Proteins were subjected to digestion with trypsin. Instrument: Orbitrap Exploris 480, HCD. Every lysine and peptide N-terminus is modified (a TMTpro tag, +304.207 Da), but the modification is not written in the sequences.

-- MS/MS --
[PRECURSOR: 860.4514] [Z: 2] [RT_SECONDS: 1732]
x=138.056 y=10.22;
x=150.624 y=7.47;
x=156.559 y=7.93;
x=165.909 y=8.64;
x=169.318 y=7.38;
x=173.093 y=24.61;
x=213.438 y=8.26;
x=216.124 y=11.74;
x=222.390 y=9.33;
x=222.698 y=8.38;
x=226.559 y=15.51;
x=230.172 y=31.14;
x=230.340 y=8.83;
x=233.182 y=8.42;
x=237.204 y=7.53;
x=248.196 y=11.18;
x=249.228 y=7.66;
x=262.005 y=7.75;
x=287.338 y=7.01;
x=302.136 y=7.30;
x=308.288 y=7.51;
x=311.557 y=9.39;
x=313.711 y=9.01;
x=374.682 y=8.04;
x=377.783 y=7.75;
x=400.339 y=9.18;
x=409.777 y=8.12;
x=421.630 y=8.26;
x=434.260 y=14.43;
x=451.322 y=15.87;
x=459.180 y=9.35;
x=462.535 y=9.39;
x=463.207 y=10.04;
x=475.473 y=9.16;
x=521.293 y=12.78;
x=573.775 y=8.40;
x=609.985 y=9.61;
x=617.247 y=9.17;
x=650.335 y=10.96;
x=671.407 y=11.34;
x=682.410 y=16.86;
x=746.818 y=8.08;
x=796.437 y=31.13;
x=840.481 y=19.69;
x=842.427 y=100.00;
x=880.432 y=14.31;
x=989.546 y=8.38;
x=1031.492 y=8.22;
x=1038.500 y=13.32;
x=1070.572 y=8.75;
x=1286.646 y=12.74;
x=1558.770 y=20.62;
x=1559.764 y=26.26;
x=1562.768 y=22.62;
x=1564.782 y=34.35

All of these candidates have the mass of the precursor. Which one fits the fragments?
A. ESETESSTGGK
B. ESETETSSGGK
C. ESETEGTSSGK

C, namely ESETEGTSSGK.

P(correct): 0.99
Fragment ions: 434.260 [b1], 451.322 [y1], 521.293 [b2], 650.335 [b3], 682.410 [y4], 840.481 [y6], 880.432 [b5], 1038.500 [b7], 1070.572 [y8], 1286.646 [y10]